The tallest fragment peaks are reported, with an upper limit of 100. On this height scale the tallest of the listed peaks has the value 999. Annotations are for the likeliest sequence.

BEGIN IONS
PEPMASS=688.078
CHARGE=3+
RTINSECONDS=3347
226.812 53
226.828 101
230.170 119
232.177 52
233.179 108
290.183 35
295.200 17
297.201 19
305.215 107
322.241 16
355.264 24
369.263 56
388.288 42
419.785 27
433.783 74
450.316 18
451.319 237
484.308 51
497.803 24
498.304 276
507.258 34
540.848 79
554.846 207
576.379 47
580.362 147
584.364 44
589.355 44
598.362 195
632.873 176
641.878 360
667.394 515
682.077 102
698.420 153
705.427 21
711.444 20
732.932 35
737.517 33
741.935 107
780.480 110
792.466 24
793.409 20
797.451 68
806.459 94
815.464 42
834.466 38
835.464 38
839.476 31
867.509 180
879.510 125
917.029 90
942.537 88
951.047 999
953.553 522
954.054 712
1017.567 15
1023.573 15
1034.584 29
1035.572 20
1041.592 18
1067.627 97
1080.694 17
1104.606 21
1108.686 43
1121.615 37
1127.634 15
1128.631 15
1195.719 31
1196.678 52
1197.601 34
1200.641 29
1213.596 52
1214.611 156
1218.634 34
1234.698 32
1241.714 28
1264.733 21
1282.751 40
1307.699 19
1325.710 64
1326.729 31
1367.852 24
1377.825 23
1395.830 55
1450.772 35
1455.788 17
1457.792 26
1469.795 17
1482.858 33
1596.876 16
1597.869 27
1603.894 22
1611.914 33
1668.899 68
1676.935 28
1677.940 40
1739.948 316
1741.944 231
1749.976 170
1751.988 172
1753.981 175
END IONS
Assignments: 667.39 [y3] | 641.88 [b6^2+] | 498.30 [b3^2+] | 451.32 [y1] | 554.85 [b4^2+] | 598.36 [b5^2+] | 867.51 [y5] | 632.87 [b6-H2O^2+] | 698.42 [b7^2+] | 580.36 [y2] | 780.48 [y4] | 305.22 [tag ion] | 741.94 [b8^2+] | 682.08 [prec-H2O^3+] | 1067.63 [y7] | 806.46 [b9^2+] | 433.78 [b2^2+] | 797.45 [b9-H2O^2+] | 1325.71 [y9] | 369.26 [b1^2+] | 1395.83 [b7] | 1196.68 [y8] | 589.36 [b5-H2O^2+] | 1108.69 [b4] | 1282.75 [b6] | 732.93 [b8-H2O^2+] | 1611.91 [b9] | 1482.86 [b8] | 737.52 [b1] | 1195.72 [b5] | 1377.83 [b7-H2O] | 1264.73 [b6-H2O] | 1307.70 [y9-H2O] | 1080.69 [a4]
Peptide candidates: {"(tmtpro)-K(tmtpro)EELSSISEK(tmtpro)": 0.99}
Elemental formula: C72[13C]21H159N15[15N]6O29
Cleavages seen: 9 of 9
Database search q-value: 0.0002
Protein's organism: Bdellovibrio bacteriovorus
Measured neutral mass: 2061.212 Da
Order not shown by the fragments: none

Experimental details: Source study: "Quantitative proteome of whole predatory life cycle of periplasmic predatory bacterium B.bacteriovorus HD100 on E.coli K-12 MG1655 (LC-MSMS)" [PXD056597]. Sampled organism(s): Bdellovibrio bacteriovorus HD100. Conditions of this sample: strain: HD100 and K-12 MG1655; material: cell pellet; genotype: wild type; medium: Ca/HEPES buffer. Digested with trypsin. The experiment used Orbitrap Fusion Lumos as its mass spectrometer.